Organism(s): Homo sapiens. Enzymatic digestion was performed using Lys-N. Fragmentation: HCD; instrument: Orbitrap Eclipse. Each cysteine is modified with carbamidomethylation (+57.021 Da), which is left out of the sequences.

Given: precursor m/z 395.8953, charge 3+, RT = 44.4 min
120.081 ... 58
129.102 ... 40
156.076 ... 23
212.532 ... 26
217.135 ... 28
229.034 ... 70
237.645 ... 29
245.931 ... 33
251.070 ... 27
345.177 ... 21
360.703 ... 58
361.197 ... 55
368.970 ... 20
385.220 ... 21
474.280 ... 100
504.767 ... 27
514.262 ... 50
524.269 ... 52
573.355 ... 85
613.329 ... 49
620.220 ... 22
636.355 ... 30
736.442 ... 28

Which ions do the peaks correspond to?
120.081 b2-H2O++, 237.645 y3++, 361.197 y2, 385.220 b3, 474.280 y3, 514.262 b4, 573.355 y4, 613.329 b5

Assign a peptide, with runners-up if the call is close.
  KQQEVVLWR - 99%

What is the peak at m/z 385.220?
The ion b3 gives the peak at m/z 385.220; it corresponds to the first 3 residues (KQQ), charge 1+.

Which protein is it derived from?
Vacuolar protein sorting-associated protein 26B (VPS26B, Q4G0F5), residues 286 to 294.

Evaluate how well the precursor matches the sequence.
The theoretical value, m/z 395.8961, yields a relative error of -2.1 ppm.

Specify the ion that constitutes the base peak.
The signal at m/z 474.280 corresponds to y3, namely the last 3 residues (LWR), charge 1+.